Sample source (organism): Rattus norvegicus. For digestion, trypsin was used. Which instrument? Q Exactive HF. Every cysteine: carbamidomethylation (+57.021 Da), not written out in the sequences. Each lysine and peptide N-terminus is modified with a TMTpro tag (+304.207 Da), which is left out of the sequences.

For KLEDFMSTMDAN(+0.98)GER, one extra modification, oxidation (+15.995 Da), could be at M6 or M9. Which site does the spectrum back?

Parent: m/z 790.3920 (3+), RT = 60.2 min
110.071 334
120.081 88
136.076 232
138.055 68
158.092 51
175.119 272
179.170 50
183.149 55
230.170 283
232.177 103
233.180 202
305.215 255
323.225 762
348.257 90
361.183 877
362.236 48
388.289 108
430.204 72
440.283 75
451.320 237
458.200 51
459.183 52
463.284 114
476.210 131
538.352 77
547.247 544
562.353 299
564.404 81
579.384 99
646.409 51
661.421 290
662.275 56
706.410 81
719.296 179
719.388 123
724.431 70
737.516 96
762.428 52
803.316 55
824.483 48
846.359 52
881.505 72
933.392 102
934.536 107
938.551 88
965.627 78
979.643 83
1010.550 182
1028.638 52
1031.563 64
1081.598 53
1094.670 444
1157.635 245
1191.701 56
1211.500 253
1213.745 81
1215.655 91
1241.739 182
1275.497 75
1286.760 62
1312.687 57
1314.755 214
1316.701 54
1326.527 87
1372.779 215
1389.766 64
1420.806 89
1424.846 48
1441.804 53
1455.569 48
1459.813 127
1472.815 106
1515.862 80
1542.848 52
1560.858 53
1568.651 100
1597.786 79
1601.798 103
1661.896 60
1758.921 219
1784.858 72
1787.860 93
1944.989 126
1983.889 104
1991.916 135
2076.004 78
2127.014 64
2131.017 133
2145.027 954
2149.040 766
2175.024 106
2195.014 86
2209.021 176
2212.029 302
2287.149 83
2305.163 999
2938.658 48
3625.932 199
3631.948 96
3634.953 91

Ion(s) b6 at 1372.779, b7 at 1459.813 and b8 at 1560.858: match for M9, no match for M6. Site assignment: M9 (KLEDFMSTM(+15.99)DAN(+0.98)GER).

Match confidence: 0.99
Explained peaks:
  175.119 y1
  361.183 y3
  476.210 y4
  547.247 y5
  662.275 y6
  1275.497 y11
  737.516 b1
  979.643 b3
  1094.670 b4
  1241.739 b5
  1372.779 b6
  1459.813 b7
  1560.858 b8
  158.092 y1-NH3
  458.200 y4-H2O
  459.183 y4-NH3
  846.359 y8-CH4SO
  933.392 y9-CH4SO
  1211.500 y11-CH4SO
  1326.527 y12-CH4SO
  1455.569 y13-CH4SO
  1568.651 y14-CH4SO
  1441.804 b7-H2O
  1542.848 b8-H2O
  1758.921 b10-CH4SO
  1944.989 b12-CH4SO
  1213.745 a5
  120.081 F immonium
  305.215 whole tag